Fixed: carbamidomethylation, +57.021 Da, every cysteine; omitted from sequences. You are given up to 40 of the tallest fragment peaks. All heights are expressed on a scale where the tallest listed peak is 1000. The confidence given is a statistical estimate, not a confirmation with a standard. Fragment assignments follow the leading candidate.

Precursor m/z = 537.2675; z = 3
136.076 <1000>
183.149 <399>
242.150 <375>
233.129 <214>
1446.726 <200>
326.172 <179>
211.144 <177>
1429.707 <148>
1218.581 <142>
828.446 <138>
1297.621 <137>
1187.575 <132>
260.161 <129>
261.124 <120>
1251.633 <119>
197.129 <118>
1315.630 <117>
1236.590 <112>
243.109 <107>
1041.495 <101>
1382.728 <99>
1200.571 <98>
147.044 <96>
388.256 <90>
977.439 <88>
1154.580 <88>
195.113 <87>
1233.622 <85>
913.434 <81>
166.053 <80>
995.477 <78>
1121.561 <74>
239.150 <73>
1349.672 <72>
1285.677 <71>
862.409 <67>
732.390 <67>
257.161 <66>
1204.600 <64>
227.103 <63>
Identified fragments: 136.076: imm Y | 183.149: internal PL-CO | 211.144: internal PL | 233.129: a2 | 242.150: y2-H2O | 257.161: internal QK | 260.161: y2 | 261.124: b2 | 326.172: internal PLD | 388.256: y3 | 732.390: y6 | 1121.561: y10 | 1218.581: y11-H2O | 1236.590: y11 | 1285.677: y12-CH4SO | 1349.672: y12 | 1382.728: y13-CH4SO | 1429.707: y13-NH3 | 1446.726: y13
Interpretation: YPLDGM(ox)GKDTQKQL, very strong
Error: -0.7 ppm | Matched intensity: 65% | Bond coverage: 7 of 13 | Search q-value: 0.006 | Neutral mass: 1608.781 Da | Order not shown by the fragments: G5-K8, D9-Q11, Q13-L14

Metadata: Taxon: Caenorhabditis elegans. Sample conditions: strain: syp-4::ha(ie29); gfp::cosa-1(meIs8); genotype: HA-tagged SYP-4, GFP-tagged COSA-1; material: meiotic nuclei from germline; time: young adult (48 hours after L1); medium: peptone-enriched nematode growth medium with E. coli OP50; treatment: bait: anti-HA antibody (SYP-4::HA); extract: anti-HA immunoprecipitation, in-gel digestion. Protein digestion was performed with chymotrypsin.